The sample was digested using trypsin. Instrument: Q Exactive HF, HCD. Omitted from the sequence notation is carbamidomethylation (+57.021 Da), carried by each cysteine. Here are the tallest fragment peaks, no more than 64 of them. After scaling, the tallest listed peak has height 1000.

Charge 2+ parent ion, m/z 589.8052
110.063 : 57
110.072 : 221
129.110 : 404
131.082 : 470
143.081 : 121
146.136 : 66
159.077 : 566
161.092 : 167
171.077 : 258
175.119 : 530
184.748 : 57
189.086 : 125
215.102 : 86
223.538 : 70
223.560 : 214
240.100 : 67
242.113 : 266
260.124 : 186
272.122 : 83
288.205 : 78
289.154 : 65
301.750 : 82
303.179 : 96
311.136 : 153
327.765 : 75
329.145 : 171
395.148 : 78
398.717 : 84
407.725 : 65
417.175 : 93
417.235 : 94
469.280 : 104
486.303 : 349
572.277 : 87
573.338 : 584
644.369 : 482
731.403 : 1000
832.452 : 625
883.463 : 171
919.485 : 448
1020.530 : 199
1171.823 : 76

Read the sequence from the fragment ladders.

The precursor ion at m/z 589.8052 carries charge 2+, so its neutral mass is 1177.596 Da.

Take water plus a proton (19.018) as the start and read the y series from the C-terminus:
y1 175.119: +156.101 = R
y2 288.205: +113.086 = L/I
y4 486.303: +198.098 = a gap that fits P + T (order open)
y5 573.338: +87.035 = S
y6 644.369: +71.031 = A
y7 731.403: +87.034 = S
y8 832.452: +101.049 = T
y9 919.485: +87.033 = S
y10 1020.530: +101.045 = T
Intact peptide (MH+) less the final y ion: 158.07 = a gap that fits A + S, or G + T (order open)

Take a proton (1.007) as the start and read the b series from the N-terminus:
b2 159.077: +158.070 = a gap that fits A + S, or G + T (order open)
b3 260.124: +101.047 = T

Sequence with mass gaps: [158.070]TSTSAS[198.098]LR. Any L could be I.

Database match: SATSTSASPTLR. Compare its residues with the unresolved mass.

The gap of 158.070 is SA, calculated 158.069.
The gap of 198.098 is PT, calculated 198.100.
Peptide mass: 1177.594 Da (calculated).

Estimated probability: 0.99
Identified fragments: 131.082 a2; 159.077 b2; 161.092 internal TS-CO; 171.077 internal TS-H2O; 175.119 y1; 189.086 internal TS; 242.113 b3-H2O; 260.124 b3; 288.205 y2; 329.145 b4-H2O; 407.725 y8-H2O²⁺; 469.280 y4-NH3; 486.303 y4; 573.338 y5; 644.369 y6; 731.403 y7; 832.452 y8; 919.485 y9; 1020.530 y10